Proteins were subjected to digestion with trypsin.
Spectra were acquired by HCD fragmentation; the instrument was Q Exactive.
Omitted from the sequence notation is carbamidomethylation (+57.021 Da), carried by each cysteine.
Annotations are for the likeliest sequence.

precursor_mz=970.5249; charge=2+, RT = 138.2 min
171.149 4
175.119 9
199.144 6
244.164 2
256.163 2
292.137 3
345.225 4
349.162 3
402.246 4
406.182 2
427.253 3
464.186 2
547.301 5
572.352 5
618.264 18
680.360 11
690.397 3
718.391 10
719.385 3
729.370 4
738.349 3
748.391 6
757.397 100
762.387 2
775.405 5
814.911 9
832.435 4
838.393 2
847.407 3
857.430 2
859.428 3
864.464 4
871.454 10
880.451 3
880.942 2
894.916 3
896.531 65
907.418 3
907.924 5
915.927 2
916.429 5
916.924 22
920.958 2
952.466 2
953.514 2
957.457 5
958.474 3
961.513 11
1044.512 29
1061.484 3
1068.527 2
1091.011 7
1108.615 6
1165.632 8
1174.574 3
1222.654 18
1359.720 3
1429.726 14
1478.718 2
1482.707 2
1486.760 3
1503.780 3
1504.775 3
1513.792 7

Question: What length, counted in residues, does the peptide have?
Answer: The peptide is 21 residues long.

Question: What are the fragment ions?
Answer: y_1+ +R = 175.119, y_3+ +GL = 345.225, y_4+ +G = 402.246, y_6+ +GI = 572.352, y_10+ = 896.531, y_12+ +PD = 1108.615, y_13+ +G = 1165.632, y_14+ +G = 1222.654, y_15+ +H = 1359.720, y_15++ = 680.360, y_17+ +PG = 1513.792, y_17++ = 757.397, y_18++ +D = 814.911, y_19++ +I = 871.454, b_2+ +VV = 199.144, b_4+ +ID = 427.253, b_7+ +PGH = 718.391, b_8+ +G = 775.405, b_9+ +G = 832.435, b_11+ +PD = 1044.512, y_17-H2O++ = 748.391, a_2+ = 171.149, a_7+ = 690.397, prec-H2O++ = 961.513, int. PGHG = 349.162, int. PGHGG = 406.182

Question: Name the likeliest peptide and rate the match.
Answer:
1. VVIDPGHGGPDPGAVGIGGLR: 0.99